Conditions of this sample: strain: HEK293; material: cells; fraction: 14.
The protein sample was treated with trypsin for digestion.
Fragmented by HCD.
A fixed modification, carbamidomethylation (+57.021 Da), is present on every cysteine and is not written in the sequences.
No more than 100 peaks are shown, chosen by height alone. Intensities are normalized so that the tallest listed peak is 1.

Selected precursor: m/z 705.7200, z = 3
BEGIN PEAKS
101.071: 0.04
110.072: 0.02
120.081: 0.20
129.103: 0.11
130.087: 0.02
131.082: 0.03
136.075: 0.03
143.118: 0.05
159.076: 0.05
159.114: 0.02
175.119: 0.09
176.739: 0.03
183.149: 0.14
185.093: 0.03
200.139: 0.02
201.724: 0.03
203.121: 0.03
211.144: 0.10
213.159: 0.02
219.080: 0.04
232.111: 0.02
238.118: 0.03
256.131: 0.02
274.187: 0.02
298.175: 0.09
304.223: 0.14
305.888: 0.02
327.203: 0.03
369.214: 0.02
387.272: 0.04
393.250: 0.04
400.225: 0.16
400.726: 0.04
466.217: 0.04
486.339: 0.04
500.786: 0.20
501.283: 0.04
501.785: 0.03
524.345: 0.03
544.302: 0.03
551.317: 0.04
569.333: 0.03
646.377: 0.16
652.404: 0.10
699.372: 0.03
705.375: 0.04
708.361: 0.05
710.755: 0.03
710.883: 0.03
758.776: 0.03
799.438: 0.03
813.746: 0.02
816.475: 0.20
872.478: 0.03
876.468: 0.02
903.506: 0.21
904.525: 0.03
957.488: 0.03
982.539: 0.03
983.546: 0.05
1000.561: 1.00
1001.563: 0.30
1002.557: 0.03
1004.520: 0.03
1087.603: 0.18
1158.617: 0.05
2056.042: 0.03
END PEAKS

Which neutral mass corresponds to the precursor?
From (m/z − 1.00728) × 3 we get 2114.138 Da.

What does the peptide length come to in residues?
Its length is 20 residues.

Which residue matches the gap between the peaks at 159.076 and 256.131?
The gap comes to 97.055. The residue that fits is proline (P), residue mass 97.053.

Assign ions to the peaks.
y_1 +R: 175.119
y_2 +V: 274.187
y_3 +L: 387.272
y_4 +V: 486.339
y_5 +C: 646.377
y_7 +GL: 816.475
y_8 +S: 903.506
y_9 +P: 1000.561
y_9^2+: 500.786
y_10 +S: 1087.603
y_10^2+: 544.302
y_11 +A: 1158.617
b_2 +AS: 159.076
b_3 +P: 256.131
b_4 +L: 369.214
b_6 +SL: 569.333
y_7-NH3^2+: 400.225
y_9-H2O: 982.539
y_9-NH3: 983.546
y_13-H2O^2+: 708.361
b_3-H2O: 238.118
b_6-H2O: 551.317
a_2: 131.082
int(PL-CO): 183.149
int(SP): 185.093
int(PL): 211.144
int(VL): 213.159
int(M[+15.9949]A): 219.080
int(SPL): 298.175
int(PLSLL): 524.345
int(PLSLLQ): 652.404
imm. Q: 101.071
y_7-NH3^2+ isotope: 400.726
y_9^2+ isotope: 501.283
y_9^2+ 2nd isotope: 501.785
y_9 isotope: 1001.563
y_9 2nd isotope: 1002.557

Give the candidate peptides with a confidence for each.
ASPLSLLQM[+15.9949]ASPSGLCVLVR [99%]

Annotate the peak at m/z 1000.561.
The peak at m/z 1000.561 is assigned to y_9, which represents the last 9 residues (PSGLCVLVR), charge 1+.